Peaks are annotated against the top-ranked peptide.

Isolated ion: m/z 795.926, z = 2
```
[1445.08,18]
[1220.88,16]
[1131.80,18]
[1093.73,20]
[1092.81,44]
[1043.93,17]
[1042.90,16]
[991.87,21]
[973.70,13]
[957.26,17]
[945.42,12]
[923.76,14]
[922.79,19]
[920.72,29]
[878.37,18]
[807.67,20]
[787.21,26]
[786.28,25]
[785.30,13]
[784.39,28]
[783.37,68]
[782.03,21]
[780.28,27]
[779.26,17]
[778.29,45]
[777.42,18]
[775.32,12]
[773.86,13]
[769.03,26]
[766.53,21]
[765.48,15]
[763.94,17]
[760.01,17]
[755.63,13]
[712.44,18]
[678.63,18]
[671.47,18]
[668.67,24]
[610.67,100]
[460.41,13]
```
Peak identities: {"y4": 460.41, "y6 +M[+15.9949]A": 678.63, "y7 +E": 807.67, "y8 +I": 920.72, "y9 +A": 991.87, "y10 +T": 1092.81, "b8": 671.47, "b12": 1131.80, "b15 +SLL": 1445.08, "b9-H2O": 766.53, "precursor-H2O^2": 787.21, "y10 M+1": 1093.73}
Call: GGEAAITAIEM[+15.9949]ASLLK (90%)
Modified residues: oxidation on M11
Theoretical neutral mass: 1589.8335 Da
Backbone bonds with an ion: 7 of 15
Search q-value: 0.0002
Protein match: 6,7-dimethyl-8-ribityllumazine synthase (SELMODRAFT_236176, D8T5Z8)
Residues: 139-154
Protein's organism: Selaginella moellendorffii

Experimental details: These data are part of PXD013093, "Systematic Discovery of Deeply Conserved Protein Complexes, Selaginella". Taxon: Selaginella moellendorffii. Experimental condition: run type: fraction series; material: green tissue; extract: native protein extract, size exclusion chromatography; fraction: SEC fraction 12. Proteolysis: trypsin. The mass spectrometer used for acquisition was Orbitrap Fusion Lumos. Fragment tolerance: 0.5 m/z.